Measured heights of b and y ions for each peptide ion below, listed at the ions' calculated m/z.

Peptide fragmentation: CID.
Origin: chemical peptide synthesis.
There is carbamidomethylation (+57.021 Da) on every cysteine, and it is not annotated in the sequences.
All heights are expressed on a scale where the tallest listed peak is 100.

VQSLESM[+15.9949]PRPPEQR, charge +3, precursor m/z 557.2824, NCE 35
175.119 -> 1 (y1)
228.134 -> 8 (b2)
265.140 -> 1 (y4(2+))
303.178 -> 2 (y2)
313.666 -> 1 (y5(2+))
315.166 -> 2 (b3)
391.717 -> 1 (y6(2+))
428.250 -> 1 (b4)
440.243 -> 3 (y7(2+))
513.761 -> 1 (y8(2+))
522.761 -> 1 (b9(2+))
529.273 -> 1 (y4)
557.277 -> 1 (y9(2+))
557.293 -> 1 (b5)
571.287 -> 1 (b10(2+))
621.798 -> 7 (y10(2+))
626.326 -> 1 (y5)
644.325 -> 1 (b6)
678.340 -> 12 (y11(2+))
684.335 -> 1 (b12(2+))
721.856 -> 100 (y12(2+))
748.364 -> 1 (b13(2+))
782.427 -> 1 (y6)
785.886 -> 2 (y13(2+))
791.360 -> 1 (b7)
879.480 -> 1 (y7)
888.413 -> 1 (b8)
1026.515 -> 1 (y8)
1044.514 -> 1 (b9)
1141.567 -> 1 (b10)

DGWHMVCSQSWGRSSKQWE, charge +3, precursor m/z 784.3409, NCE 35
314.121 -> 2 (b5(2+))
334.140 -> 12 (y2)
339.166 -> 1 (y5(2+))
359.135 -> 2 (b3)
443.670 -> 3 (b7(2+))
462.198 -> 4 (y3)
487.186 -> 3 (b8(2+))
489.244 -> 2 (y8(2+))
496.194 -> 18 (b4)
551.216 -> 5 (b9(2+))
582.283 -> 6 (y9(2+))
590.293 -> 6 (y4)
594.732 -> 3 (b10(2+))
625.799 -> 12 (y10(2+))
627.234 -> 21 (b5)
677.325 -> 9 (y5)
687.771 -> 14 (b11(2+))
726.303 -> 45 (b6)
733.345 -> 10 (y12(2+))
764.357 -> 15 (y6)
794.333 -> 5 (b13(2+))
813.360 -> 43 (y13(2+))
837.849 -> 6 (b14(2+))
862.894 -> 77 (y14(2+))
881.365 -> 16 (b15(2+))
886.333 -> 10 (b7)
920.458 -> 12 (y7)
928.414 -> 100 (y15(2+))
945.412 -> 60 (b16(2+))
973.365 -> 5 (b8)
977.480 -> 12 (y8)
996.944 -> 74 (y16(2+))
1009.441 -> 37 (b17(2+))
1089.983 -> 2 (y17(2+))
1101.424 -> 4 (b9)
1102.481 -> 9 (b18(2+))
1118.494 -> 2 (y18(2+))
1163.559 -> 6 (y9)
1188.456 -> 4 (b10)
1250.591 -> 4 (y10)
1374.535 -> 1 (b11)
1378.650 -> 1 (y11)
1431.557 -> 1 (b12)
1465.682 -> 1 (y12)
1625.713 -> 1 (y13)
1724.781 -> 1 (y14)

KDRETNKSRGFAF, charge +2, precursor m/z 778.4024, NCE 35
237.123 -> 1 (y2)
244.129 -> 1 (b2)
400.230 -> 2 (b3)
436.733 -> 3 (b7(2+))
463.746 -> 1 (y8(2+))
480.249 -> 1 (b8(2+))
514.270 -> 1 (y9(2+))
529.273 -> 4 (b4)
558.299 -> 8 (b9(2+))
586.810 -> 1 (b10(2+))
597.314 -> 2 (y5)
630.321 -> 2 (b5)
656.841 -> 100 (y11(2+))
660.344 -> 3 (b11(2+))
684.346 -> 5 (y6)
695.863 -> 22 (b12(2+))
714.355 -> 16 (y12(2+))
744.363 -> 6 (b6)
812.441 -> 3 (y7)
872.458 -> 5 (b7)
926.484 -> 2 (y8)
959.490 -> 1 (b8)
1027.532 -> 9 (y9)
1115.592 -> 1 (b9)
1156.575 -> 8 (y10)

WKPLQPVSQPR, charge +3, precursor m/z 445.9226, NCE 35
136.589 -> 1 (y2(2+))
158.094 -> 1 (b2(2+))
175.119 -> 1 (y1)
200.619 -> 1 (y3(2+))
244.135 -> 1 (y4(2+))
263.163 -> 1 (b4(2+))
272.172 -> 4 (y2)
293.669 -> 1 (y5(2+))
315.182 -> 2 (b2)
327.192 -> 67 (b5(2+))
342.195 -> 100 (y6(2+))
375.719 -> 5 (b6(2+))
400.230 -> 3 (y3)
406.225 -> 1 (y7(2+))
412.234 -> 1 (b3)
425.253 -> 28 (b7(2+))
462.767 -> 1 (y8(2+))
468.769 -> 2 (b8(2+))
487.262 -> 36 (y4)
511.293 -> 6 (y9(2+))
525.318 -> 3 (b4)
532.798 -> 2 (b9(2+))
575.341 -> 3 (y10(2+))
581.324 -> 1 (b10(2+))
586.331 -> 3 (y5)
653.377 -> 30 (b5)
683.383 -> 68 (y6)
750.430 -> 1 (b6)
811.442 -> 1 (y7)
849.498 -> 1 (b7)
924.526 -> 1 (y8)
936.530 -> 1 (b8)
1064.589 -> 1 (b9)

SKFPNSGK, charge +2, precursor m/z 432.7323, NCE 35
147.113 -> 1 (y1)
203.108 -> 1 (y4(2+))
204.134 -> 1 (y2)
216.134 -> 33 (b2)
251.635 -> 1 (y5(2+))
287.653 -> 1 (b5(2+))
291.166 -> 1 (y3)
325.169 -> 1 (y6(2+))
331.169 -> 1 (b6(2+))
363.203 -> 24 (b3)
389.216 -> 4 (y7(2+))
405.209 -> 3 (y4)
460.255 -> 1 (b4)
502.262 -> 61 (y5)
574.298 -> 1 (b5)
649.330 -> 100 (y6)
661.330 -> 1 (b6)
718.352 -> 1 (b7)
777.425 -> 1 (y7)